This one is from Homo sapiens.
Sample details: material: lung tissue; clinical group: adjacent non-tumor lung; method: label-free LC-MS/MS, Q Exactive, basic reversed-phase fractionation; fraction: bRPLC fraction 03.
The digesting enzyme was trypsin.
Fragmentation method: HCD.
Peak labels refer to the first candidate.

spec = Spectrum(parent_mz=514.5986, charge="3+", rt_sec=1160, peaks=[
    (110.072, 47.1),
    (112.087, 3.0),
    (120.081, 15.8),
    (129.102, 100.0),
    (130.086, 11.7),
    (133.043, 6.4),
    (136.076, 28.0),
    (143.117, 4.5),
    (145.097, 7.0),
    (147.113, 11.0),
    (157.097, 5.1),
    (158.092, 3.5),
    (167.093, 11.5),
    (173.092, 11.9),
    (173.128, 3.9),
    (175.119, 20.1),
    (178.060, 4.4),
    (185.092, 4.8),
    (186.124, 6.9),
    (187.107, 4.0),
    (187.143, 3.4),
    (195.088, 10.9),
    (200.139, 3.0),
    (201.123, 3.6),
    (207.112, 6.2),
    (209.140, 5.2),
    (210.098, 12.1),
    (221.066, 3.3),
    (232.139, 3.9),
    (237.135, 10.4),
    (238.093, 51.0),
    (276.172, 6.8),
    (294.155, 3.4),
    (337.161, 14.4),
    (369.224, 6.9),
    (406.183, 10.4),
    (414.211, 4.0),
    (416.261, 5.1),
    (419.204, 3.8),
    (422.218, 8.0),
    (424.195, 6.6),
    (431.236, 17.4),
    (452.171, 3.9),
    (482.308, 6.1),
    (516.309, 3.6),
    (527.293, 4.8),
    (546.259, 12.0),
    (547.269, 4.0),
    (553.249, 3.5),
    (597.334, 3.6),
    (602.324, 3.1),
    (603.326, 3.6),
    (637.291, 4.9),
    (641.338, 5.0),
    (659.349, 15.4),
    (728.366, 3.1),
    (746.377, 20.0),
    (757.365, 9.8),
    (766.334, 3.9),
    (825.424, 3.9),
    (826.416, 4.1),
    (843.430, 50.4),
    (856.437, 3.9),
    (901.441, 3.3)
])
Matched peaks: 110.072 Imm-H; 112.087 Imm-R-NH3; 120.081 Imm-F; 157.097 int. PS-CO; 158.092 y1-NH3; 173.128 int. SL-CO; 175.119 y1; 185.092 int. PS; 187.107 int. VS; 201.123 int. SL; 209.140 int. HV-CO; 210.098 a2; 237.135 int. HV; 238.093 b2; 276.172 int. FK; 337.161 b3; 406.183 b4-H2O; 414.211 y3-NH3; 422.218 y7++; 424.195 b4; 431.236 y3; 546.259 y4; 547.269 b10-H2O++; 553.249 b5-H2O; 641.338 y5-H2O; 659.349 y5; 728.366 y6-H2O; 746.377 y6; 825.424 y7-H2O; 843.430 y7
Peptide call: [+43.0058]-GHVSFKPSLDQQR, very strong
Molecular formula: C66H104N22O21; Monoisotopic mass: 1540.7746 Da; Error: -0.4 ppm; Matched intensity: 55%; Bond coverage: 9 of 12; From protein: Inter-alpha-trypsin inhibitor heavy chain H3 (ITIH3, Q06033); Protein positions: 222-234; Species: Homo sapiens